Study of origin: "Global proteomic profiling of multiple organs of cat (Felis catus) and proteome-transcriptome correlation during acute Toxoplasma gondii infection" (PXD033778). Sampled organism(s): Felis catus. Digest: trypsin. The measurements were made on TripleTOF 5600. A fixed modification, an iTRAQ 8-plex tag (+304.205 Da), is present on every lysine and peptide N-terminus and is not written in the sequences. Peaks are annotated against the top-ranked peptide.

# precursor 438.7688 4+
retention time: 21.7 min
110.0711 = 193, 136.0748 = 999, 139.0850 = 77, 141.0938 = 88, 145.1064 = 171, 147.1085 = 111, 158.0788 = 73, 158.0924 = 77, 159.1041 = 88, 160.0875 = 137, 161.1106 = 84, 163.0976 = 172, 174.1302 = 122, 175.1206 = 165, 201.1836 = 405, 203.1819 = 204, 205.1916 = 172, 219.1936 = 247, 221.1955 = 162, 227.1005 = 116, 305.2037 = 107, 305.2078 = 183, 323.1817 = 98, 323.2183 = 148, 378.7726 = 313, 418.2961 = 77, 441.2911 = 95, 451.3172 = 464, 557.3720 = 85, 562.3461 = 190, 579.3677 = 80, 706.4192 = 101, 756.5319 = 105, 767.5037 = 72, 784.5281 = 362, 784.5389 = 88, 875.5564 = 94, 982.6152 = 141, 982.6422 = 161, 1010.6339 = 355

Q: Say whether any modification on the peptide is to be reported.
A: None.

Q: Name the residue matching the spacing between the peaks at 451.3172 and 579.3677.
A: Difference 128.0505, in line with glutamine (Q) (residue mass 128.0586).

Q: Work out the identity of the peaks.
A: 136.07 immonium Y; 418.30 b1; 441.29 b5++; 451.32 y1; 557.37 b2-NH3; 562.35 y2-NH3; 579.37 y2; 767.50 b4-NH3; 784.54 b4; 1010.63 b6

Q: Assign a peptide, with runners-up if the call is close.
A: IRPIPEYQK
Match confidence: very high

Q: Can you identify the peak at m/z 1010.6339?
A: m/z 1010.6339 is identified as b6, representing the first 6 residues (IRPIPE), charge 1+.

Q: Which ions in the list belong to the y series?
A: y1 and y2.

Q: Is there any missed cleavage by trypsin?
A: Missed cleavages: none.

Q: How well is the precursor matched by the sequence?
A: The error is -5.4 ppm relative to the theoretical m/z of 438.7712.